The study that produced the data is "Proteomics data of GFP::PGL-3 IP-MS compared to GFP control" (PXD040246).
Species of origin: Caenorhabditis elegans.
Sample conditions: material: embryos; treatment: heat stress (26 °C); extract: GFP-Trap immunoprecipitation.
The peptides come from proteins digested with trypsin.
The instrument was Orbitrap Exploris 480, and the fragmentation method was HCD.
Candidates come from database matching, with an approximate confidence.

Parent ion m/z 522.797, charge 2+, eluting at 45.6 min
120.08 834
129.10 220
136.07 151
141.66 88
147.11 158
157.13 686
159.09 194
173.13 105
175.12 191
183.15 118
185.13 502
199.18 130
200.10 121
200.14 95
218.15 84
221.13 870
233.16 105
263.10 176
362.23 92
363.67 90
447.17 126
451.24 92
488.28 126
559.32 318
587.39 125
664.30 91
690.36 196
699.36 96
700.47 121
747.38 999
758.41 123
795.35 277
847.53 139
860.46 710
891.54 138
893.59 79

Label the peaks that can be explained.
157.13 a_2
175.12 y_1
185.13 b_2
488.28 y_4
559.32 y_5
690.36 y_6
747.38 y_7
860.46 y_8

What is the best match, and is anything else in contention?
ALLGMAEALR
Match confidence: 99%